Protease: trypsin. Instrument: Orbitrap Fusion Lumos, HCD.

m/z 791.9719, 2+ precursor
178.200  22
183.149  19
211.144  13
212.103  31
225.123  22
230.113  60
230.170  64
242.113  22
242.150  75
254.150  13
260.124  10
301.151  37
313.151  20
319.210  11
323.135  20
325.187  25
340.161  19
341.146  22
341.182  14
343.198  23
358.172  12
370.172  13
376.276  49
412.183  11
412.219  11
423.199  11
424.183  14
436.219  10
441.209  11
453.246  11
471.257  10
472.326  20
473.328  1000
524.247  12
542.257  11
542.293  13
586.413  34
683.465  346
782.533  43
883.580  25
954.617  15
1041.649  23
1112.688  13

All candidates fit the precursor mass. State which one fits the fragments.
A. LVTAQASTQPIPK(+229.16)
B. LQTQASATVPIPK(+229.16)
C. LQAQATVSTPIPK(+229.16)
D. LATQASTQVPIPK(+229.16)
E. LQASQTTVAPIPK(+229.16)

Candidate B: LQTQASATVPIPK(+229.16).

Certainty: very high
Peaks accounted for: 183.149 PI-CO internal | 211.144 PI internal | 212.103 QT-H2O internal | 225.123 b2-NH3 | 230.113 QT internal | 230.170 cleaved tag | 242.113 SAT-H2O internal | 242.150 b2 | 260.124 SAT internal | 301.151 TQA internal | 325.187 b3-H2O | 340.161 QTQ-H2O internal | 343.198 b3 | 358.172 QTQ internal | 376.276 y1 | 453.246 b4-H2O | 471.257 b4 | 473.328 y2 | 542.293 b5 | 586.413 y3 | 683.465 y4 | 782.533 y5 | 883.580 y6 | 954.617 y7 | 1041.649 y8 | 1112.688 y9